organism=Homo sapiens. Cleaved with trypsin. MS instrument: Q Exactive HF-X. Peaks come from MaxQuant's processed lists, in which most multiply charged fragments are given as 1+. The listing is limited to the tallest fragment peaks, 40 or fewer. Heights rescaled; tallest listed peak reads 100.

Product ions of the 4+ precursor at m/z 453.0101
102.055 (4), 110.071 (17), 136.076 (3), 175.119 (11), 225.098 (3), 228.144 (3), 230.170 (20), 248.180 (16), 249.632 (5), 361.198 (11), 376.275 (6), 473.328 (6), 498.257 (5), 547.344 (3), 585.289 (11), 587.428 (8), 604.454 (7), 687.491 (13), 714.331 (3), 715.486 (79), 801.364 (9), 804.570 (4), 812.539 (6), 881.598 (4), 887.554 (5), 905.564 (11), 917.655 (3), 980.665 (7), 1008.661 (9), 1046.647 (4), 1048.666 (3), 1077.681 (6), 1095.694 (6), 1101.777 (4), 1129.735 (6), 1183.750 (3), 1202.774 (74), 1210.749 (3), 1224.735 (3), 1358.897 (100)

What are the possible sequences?
[TMT6plex]-K[TMT6plex]QPPVSESHWR
Posterior probability: 99%

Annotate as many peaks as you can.
  175.119 y1
  361.198 y2
  498.257 y3
  249.632 y3++
  585.289 y4
  714.331 y5
  801.364 y6
  587.428 b1
  715.486 b2
  812.539 b3
  1008.661 b5
  1095.694 b6
  1224.735 b7
  1077.681 b6-H2O
  687.491 a2
  980.665 a5
  225.098 int SH
  102.055 immonium E
  110.071 immonium H
  230.170 tag ion

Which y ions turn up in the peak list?
y1, y2, y3, y4, y5 and y6.

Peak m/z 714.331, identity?
That peak, m/z 714.331, is y5: the last 5 residues (ESHWR), charge 1+.

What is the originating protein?
NBAS subunit of NRZ tethering complex (NBAS, A2RRP1), residues 1086 to 1096.

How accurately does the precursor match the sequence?
Taking 453.0098 as the calculated m/z, the error equals +0.8 ppm.